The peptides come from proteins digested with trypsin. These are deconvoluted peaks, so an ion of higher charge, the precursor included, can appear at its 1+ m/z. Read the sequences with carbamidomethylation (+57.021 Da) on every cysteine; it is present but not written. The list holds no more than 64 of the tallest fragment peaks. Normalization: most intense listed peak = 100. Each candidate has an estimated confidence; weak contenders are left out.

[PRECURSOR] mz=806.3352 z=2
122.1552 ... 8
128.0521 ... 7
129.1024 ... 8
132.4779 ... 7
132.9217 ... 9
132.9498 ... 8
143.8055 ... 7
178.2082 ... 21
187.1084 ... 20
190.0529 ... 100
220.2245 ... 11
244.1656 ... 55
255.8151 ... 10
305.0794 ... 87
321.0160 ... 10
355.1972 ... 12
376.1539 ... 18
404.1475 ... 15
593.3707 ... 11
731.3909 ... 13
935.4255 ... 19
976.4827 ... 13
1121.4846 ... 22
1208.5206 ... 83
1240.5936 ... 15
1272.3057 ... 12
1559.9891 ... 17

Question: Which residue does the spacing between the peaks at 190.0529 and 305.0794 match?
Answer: Between the peaks lies a gap of 115.0265, matching aspartate (D), for which the residue mass is 115.0269.

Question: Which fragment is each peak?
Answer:
129.1024 y1-H2O
187.1084 int. VS
190.0529 b1
244.1656 y2
305.0794 b2
355.1972 y3-H2O
376.1539 a3
404.1475 b3
1121.4846 y9
1208.5206 y10

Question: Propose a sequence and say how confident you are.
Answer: (+42.01)-M(+15.99)DVSWDADNFEPK
Probability correct: 0.99

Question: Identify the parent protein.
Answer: Eukaryotic translation initiation factor 3 subunit J (LOC118266181, A0A9R0EV97, Spodoptera frugiperda), residues 1 to 13; it is shared, with other genes numbering 1.